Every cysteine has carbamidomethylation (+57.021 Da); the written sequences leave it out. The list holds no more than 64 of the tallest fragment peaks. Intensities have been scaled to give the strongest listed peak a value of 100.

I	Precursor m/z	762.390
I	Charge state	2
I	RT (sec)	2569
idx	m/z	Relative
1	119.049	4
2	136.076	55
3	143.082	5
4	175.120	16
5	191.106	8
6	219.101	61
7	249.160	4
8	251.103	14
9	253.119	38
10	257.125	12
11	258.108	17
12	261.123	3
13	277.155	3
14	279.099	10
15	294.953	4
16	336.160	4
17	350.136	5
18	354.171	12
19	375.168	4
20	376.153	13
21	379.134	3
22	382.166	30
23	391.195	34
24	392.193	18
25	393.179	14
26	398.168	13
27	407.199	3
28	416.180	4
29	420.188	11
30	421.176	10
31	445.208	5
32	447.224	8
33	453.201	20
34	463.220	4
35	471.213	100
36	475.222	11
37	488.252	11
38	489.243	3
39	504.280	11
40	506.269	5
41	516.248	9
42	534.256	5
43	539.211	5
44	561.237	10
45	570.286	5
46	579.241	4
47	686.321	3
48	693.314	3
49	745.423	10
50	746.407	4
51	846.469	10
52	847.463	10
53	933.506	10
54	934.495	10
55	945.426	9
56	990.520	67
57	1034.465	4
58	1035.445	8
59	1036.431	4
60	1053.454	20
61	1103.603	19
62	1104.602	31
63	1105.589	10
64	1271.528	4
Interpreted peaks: {"y1": 175.12, "y3": 391.20, "y4": 504.28, "y6": 745.42, "y7": 846.47, "y8": 933.51, "y9": 990.52, "y10": 1103.60, "b2": 143.08, "b3": 258.11, "b4": 421.18, "b5": 534.26, "b5-H2O": 516.25, "a4": 393.18, "AN[Deamidated]Y internal": 350.14, "AN[Deamidated]YL internal": 463.22, "immonium Y": 136.08}
Candidate: AAN[Deamidated]YLGSTQLLSER
ID confidence: high
Modified residues: deamidation on N3; Calculated monoisotopic mass: 1522.7627 Da; Bonds covered: 10 of 13; Precursor neutral mass: 1522.765 Da; Order taken from the database: Q9-L10, S12-E13

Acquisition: Source species: Homo sapiens. Spectra were acquired by HCD fragmentation.